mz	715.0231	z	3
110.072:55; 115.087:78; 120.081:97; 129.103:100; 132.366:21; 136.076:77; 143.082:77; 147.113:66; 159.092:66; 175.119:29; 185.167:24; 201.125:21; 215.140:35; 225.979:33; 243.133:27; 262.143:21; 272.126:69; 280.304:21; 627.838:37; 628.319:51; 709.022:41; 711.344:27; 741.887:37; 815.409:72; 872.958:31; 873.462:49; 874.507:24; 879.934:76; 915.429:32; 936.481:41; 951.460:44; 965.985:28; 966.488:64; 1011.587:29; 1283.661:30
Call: AAELEM[+15.9949]DINEHSLVVDTLK
Conf.: 0.99
Modifications: oxidation on M6; Precursor error: -1.9 ppm; Bonds covered: 9 of 18; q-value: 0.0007; Order not shown by the fragments: D7-I8, N9-E10, S12-L18
Fragment annotation:
110.072:55 imm H; 115.087:78 a2; 120.081:97 ?; 129.103:100 y1-H2O; 132.366:21 ?; 136.076:77 ?; 143.082:77 b2; 147.113:66 y1; 159.092:66 ?; 175.119:29 ?; 185.167:24 ?; 201.125:21 internal-SL; 215.140:35 internal-TL; 225.979:33 ?; 243.133:27 internal-EL; 262.143:21 ?; 272.126:69 b3; 280.304:21 ?; 627.838:37 y11^2; 628.319:51 ?; 709.022:41 prec-H2O^3; 711.344:27 ?; 741.887:37 y13^2; 815.409:72 y14^2; 872.958:31 ?; 873.462:49 ?; 874.507:24 y8; 879.934:76 y15^2; 915.429:32 ?; 936.481:41 y16^2; 951.460:44 ?; 965.985:28 ?; 966.488:64 ?; 1011.587:29 y9; 1283.661:30 ?

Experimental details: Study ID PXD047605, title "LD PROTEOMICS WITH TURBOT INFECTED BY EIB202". Species sampled: Scophthalmus maximus. Sample conditions: material: liver lipid droplets; time: 48 hours post-injection; treatment: PBS injection (control). Digestion was done with trypsin. Spectra were recorded on Q Exactive HF using HCD fragmentation.